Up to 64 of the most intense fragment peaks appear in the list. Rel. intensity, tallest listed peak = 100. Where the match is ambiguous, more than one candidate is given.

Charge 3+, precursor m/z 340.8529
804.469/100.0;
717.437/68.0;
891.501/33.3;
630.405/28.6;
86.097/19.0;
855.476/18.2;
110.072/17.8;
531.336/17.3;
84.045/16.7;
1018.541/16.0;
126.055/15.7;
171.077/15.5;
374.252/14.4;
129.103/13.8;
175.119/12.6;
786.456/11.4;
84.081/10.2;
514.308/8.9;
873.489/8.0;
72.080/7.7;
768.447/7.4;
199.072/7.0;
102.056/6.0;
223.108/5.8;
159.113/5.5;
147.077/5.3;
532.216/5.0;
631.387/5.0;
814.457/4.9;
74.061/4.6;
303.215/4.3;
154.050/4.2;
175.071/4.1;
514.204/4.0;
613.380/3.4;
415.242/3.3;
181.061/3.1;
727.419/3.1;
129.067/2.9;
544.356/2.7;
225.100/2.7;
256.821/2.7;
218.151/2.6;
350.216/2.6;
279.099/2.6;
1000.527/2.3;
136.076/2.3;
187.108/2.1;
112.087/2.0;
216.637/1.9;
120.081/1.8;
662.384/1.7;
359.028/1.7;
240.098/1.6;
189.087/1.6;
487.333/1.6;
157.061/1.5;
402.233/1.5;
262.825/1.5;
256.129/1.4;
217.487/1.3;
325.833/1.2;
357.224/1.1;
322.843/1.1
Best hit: ESSSVVRTR
Estimated probability: 0.99
Mods: none
Precursor mass error: +0.9 ppm
Backbone bonds with an ion: 7 of 8
Protein: PH-interacting protein (PHIP, Q8WWQ0)
Location: 1499-1507
Protein's organism: Homo sapiens
Observed mass: 1019.537 Da
Stretches of unproven order: R7-T8
Peak labels:
Imm-V 72.080
Imm-T 74.061
Imm-E-H2O 84.045
a1 102.056
Imm-R-NH3 112.087
int(SS-CO) 147.077
int(SS-H2O) 157.061
int(SV-CO) 159.113
int(SS) 175.071
y1 175.119
int(SV) 187.108
a2 189.087
b2-H2O 199.072
y3++ 216.637
y6-H2O++ 350.216
int(VRT) 357.224
y3-NH3 415.242
y4-NH3 514.308
y4 531.336
y5-NH3 613.380
y5 630.405
y6 717.437
y7-H2O 786.456
y7 804.469
y8-H2O 873.489
y8 891.501

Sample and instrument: The biological source of the sample is Homo sapiens. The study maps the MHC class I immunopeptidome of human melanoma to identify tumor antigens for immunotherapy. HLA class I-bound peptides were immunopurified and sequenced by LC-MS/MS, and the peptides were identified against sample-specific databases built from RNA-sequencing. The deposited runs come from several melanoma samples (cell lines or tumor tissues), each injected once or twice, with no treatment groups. Sample conditions: extract: MHC class I immunoprecipitated peptides. Was there a digestion step? No, the peptides were measured without protease treatment. Source instrument: orbitrap.